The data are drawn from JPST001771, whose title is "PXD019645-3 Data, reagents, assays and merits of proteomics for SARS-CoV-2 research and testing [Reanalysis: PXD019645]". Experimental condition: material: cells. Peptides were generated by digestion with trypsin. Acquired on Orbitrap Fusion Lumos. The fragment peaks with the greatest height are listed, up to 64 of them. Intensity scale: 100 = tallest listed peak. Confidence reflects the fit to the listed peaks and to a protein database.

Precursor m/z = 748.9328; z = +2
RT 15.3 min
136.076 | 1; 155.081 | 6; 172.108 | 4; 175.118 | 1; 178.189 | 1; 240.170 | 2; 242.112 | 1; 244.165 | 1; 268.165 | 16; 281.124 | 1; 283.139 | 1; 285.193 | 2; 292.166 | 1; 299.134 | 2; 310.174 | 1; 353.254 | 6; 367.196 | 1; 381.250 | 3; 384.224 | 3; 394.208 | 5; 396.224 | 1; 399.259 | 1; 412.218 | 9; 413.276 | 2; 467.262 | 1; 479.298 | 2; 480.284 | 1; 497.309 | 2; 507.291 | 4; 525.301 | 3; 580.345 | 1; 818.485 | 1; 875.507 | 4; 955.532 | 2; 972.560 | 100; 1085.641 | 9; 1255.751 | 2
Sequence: GSPGLIPGGALALAFR, 90%
Formula: C69H113N19O18; Monoisotopic mass: 1495.8511 Da; Explained intensity: 87%; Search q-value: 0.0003; Measured neutral mass: 1495.851 Da; Order taken from the database: G1-P3, G9-F15
Explained peaks: 155.081 int. PG | 175.118 y1 | 242.112 b3 | 268.165 int. PGL | 281.124 b4-H2O | 283.139 int. PGGA | 299.134 b4 | 381.250 int. PGLI | 384.224 a5 | 394.208 b5-H2O | 396.224 int. PGGAL | 412.218 b5 | 467.262 int. PGGALA | 497.309 a6 | 507.291 b6-H2O | 525.301 b6 | 818.485 y8 | 875.507 y9 | 955.532 y10-NH3 | 972.560 y10 | 1085.641 y11 | 1255.751 y13